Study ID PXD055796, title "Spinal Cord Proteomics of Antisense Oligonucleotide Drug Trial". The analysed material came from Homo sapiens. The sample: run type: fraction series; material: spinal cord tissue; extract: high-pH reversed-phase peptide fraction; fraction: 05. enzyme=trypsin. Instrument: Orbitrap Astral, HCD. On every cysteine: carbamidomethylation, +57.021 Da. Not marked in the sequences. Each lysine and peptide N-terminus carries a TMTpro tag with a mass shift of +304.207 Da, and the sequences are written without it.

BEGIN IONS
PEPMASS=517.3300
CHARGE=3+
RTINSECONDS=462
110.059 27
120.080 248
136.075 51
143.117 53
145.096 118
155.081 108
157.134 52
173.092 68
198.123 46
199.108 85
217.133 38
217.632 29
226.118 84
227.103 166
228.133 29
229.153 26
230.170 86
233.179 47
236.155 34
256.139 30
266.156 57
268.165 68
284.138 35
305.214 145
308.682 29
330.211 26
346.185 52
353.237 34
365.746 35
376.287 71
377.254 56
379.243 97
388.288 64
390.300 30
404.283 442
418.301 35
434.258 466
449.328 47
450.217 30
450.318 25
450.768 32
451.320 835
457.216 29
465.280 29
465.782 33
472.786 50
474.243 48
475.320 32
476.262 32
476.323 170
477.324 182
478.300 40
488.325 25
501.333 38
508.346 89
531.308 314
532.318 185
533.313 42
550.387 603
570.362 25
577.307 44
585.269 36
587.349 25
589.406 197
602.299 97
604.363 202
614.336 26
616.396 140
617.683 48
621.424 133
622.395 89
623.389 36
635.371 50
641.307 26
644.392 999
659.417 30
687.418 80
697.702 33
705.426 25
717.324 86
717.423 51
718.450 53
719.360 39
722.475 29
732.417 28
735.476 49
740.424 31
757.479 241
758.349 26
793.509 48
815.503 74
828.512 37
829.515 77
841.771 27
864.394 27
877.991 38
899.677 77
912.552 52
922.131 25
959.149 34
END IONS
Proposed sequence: EPLIATAVK - very strong, 99%
Monoisotopic mass: 1548.9736 Da | Precursor error: -3.5 ppm | Cleavages seen: 8 of 8 | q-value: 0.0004 | Species: Homo sapiens | Measured neutral mass: 1548.968 Da
Fragment ions: 145.096 internal AT-28, 155.081 internal AT-18, 173.092 internal AT, 305.214 tag ion, 434.258 b1, 451.320 y1, 501.333 y7-18(2+), 531.308 b2, 550.387 y2, 616.396 a3, 621.424 y3, 644.392 b3, 722.475 y4, 757.479 b4, 793.509 y5, 828.512 b5